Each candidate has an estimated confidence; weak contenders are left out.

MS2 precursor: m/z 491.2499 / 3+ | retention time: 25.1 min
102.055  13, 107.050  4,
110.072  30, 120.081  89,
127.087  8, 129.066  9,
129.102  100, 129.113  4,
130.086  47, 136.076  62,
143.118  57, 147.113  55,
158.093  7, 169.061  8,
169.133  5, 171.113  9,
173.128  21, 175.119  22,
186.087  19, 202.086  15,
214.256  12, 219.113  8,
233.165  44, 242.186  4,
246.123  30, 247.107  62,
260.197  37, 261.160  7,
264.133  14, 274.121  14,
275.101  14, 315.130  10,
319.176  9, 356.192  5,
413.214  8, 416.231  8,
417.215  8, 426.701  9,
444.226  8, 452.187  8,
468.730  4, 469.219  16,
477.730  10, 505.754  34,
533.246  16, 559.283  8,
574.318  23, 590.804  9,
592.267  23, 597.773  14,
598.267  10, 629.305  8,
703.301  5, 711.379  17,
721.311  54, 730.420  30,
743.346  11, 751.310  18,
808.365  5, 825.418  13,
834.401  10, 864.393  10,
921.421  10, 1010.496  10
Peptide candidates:
#1 QYGIGQNHGQEIK | very high
Modified residues: none
Elemental formula: C63H98N20O21
Cleavages seen: 7 of 12
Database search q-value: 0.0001
Source protein: Alpha-macroglobulin receptor-binding domain-containing protein (DPMN_187016, A0A9D4DN83)
Protein positions: 213-225
Taxon: Dreissena polymorpha
Measured neutral mass: 1470.728 Da
Peak identities:
- 102.055: imm E
- 110.072: imm H
- 129.102: y1-H2O
- 130.086: y1-NH3
- 136.076: imm Y
- 147.113: y1
- 242.186: y2-H2O
- 260.197: y2
- 264.133: a2
- 274.121: b2-H2O
- 275.101: b2-NH3
- 315.130: GQE internal
- 356.192: y6^2
- 413.214: y7^2
- 444.226: b4-H2O
- 452.187: HGQE internal
- 468.730: y8-NH3^2
- 469.219: b9-H2O^2
- 505.754: y9^2
- 533.246: b10-H2O^2
- 574.318: y5
- 590.804: y11^2
- 597.773: b11-H2O^2
- 629.305: b6-H2O
- 711.379: y6
- 743.346: b7-H2O
- 825.418: y7
- 1010.496: y9

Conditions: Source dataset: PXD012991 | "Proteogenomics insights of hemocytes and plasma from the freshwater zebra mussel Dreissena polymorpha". The sample under study is from Dreissena polymorpha. Digestion: trypsin. Acquisition instrument: Q Exactive.